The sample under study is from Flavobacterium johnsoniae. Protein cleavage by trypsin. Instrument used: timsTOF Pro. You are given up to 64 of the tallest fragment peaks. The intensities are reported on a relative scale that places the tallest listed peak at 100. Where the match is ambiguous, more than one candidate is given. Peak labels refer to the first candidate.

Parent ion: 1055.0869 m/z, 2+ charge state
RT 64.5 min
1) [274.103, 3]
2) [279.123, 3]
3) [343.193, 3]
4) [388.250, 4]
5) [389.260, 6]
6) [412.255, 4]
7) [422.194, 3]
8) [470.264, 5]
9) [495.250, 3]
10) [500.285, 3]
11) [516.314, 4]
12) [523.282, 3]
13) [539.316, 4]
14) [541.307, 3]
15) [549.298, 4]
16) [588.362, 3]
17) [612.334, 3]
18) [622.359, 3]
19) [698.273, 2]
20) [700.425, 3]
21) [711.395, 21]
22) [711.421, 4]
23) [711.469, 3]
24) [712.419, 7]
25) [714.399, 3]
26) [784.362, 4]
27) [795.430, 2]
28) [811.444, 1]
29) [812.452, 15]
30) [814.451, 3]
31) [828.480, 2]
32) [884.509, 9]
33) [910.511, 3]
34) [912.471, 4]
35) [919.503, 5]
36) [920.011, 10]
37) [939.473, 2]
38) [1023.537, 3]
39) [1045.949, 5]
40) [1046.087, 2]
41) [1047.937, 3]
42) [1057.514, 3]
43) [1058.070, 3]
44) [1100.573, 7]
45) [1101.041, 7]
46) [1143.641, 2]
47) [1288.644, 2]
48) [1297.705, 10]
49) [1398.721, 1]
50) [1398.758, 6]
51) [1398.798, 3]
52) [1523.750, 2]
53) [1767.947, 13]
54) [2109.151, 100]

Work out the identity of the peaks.
388.250 y_3
516.314 y_4
700.425 y_6
828.480 y_7
1143.641 y_10
1297.705 y_12
1398.758 y_13
919.503 y_18++
343.193 b_4
541.307 b_6
612.334 b_7
711.395 b_8
812.452 b_9
910.511 y_18-H2O++
523.282 b_6-H2O
1046.087 prec-H2O++
2109.151 prec
274.103 internal GDT
412.255 internal VQLA
920.011 y_18++ 13C

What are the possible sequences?
TAVAPTAVTPGDTVQLAQLQK
Confidence in the match: near certain

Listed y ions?
y3, y4, y6, y7, y10, y12, y13 and y18.